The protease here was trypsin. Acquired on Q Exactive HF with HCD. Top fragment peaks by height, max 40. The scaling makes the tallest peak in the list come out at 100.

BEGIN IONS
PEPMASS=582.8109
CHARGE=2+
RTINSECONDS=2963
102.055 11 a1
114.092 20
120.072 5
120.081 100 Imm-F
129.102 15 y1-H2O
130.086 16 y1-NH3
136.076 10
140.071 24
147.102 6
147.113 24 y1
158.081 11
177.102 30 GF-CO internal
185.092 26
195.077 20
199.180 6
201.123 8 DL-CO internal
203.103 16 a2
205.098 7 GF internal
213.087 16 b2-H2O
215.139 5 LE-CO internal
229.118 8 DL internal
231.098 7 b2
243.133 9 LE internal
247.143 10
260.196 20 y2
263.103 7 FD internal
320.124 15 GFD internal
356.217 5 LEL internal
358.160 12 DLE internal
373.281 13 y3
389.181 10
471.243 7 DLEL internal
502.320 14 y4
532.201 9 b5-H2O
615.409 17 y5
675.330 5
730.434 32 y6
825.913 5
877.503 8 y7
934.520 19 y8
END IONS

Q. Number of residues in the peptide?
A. Residue count: 10.

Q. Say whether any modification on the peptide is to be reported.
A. No, none to report.

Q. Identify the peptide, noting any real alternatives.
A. ETGFDLELLK [99%]

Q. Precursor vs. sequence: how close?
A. Theoretical m/z 582.8110; mass error -0.1 ppm.

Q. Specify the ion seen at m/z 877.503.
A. m/z 877.503 represents y7, namely the last 7 residues (FDLELLK), charge 1+.

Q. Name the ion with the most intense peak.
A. The m/z 120.081 peak is Imm-F, meaning the immonium ion of phenylalanine.

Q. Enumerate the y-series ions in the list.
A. y1, y2, y3, y4, y5, y6, y7 and y8.